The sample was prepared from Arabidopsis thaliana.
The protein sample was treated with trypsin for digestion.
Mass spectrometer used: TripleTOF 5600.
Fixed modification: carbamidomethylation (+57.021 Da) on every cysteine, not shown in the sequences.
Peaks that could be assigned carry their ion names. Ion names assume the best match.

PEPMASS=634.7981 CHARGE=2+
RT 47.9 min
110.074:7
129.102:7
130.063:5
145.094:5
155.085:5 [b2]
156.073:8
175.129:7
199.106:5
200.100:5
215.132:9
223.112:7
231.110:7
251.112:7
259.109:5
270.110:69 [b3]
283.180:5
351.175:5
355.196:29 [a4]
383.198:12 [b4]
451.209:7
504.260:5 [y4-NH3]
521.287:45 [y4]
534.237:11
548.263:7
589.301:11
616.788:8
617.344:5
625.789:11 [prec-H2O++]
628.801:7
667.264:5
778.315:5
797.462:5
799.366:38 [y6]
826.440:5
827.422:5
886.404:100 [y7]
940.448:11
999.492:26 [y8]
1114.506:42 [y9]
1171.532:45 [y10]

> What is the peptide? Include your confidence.
PGDISYDQFAR (very high)

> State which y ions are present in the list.
y4, y6, y7, y8, y9 and y10.

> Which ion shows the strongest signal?
That peak, m/z 886.404, is y7: the last 7 residues (SYDQFAR), charge 1+.

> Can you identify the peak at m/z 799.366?
mz=799.366; ion=y6; description=the last 6 residues (YDQFAR), charge 1+

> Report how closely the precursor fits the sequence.
Theory gives m/z 634.7989; the error is then -1.3 ppm.